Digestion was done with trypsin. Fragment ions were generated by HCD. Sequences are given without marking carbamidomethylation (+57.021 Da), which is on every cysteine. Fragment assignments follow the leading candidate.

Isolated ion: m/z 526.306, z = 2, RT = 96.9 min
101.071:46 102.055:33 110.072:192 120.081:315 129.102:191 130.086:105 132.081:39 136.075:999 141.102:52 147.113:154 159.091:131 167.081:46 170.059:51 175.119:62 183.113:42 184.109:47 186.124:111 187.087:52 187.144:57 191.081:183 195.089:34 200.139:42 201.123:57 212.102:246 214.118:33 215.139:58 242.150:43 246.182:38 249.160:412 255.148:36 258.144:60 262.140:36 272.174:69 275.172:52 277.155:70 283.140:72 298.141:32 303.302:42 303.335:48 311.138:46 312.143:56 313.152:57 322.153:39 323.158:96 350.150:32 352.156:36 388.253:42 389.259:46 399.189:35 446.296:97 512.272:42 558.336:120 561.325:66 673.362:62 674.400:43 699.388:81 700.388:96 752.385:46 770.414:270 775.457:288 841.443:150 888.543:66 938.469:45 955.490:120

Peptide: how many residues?
Residue count: 9.

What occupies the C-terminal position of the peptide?
Lysine (K).

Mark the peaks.
147.113 y1 +K, 246.182 y2 +V, 446.296 y4 +SL, 561.325 y5 +D, 775.457 y7 +TL, 888.543 y8 +L, 277.155 b2 +YL, 129.102 y1-H2O, 130.086 y1-NH3, 215.139 y4-NH3^2, 249.160 a2, 136.075 imm. Y

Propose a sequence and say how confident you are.
YLTLDSLVK (very high)

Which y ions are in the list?
y1, y2, y4, y5, y7 and y8.

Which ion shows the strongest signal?
Peak m/z 136.075 -> imm. Y: the immonium ion of tyrosine.